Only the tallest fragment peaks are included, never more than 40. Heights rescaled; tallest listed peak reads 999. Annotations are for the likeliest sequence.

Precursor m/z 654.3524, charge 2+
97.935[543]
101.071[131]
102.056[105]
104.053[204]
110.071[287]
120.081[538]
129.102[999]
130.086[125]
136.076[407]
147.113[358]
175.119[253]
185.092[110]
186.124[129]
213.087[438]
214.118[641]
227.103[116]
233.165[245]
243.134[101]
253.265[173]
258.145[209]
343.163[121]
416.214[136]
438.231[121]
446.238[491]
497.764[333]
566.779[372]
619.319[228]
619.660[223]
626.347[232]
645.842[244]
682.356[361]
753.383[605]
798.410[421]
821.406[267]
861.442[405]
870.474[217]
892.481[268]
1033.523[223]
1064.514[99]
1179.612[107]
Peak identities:
y1: 147.113
y3: 438.231
y5: 682.356
y7: 892.481
y10: 1179.612
b2: 186.124
b4: 416.214
b6: 626.347
b8: 870.474
b9: 1033.523
y1-H2O: 129.102
y1-NH3: 130.086
y2-NH3: 258.145
parent-NH3²⁺: 645.842
immonium Q: 101.071
immonium E: 102.056
immonium F: 120.081
immonium Y: 136.076
Best match: KGTEPLPFYQK
ID confidence: 99%
Mods: none | Theoretical neutral mass: 1306.6921 Da | Explained intensity: 42% | Backbone bonds with an ion: 7 of 10 | From protein: Mitochondrial dicarboxylate carrier (NEMVEDRAFT_v1g189804, A7SH35) | Residues: 104-114 | Neutral mass: 1306.690 Da | Stretches of unproven order: T3-E4, P5-L6, P7-F8

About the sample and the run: Sample source (organism): Nematostella vectensis. The proteins were cleaved with trypsin. Setup: Q Exactive, HCD.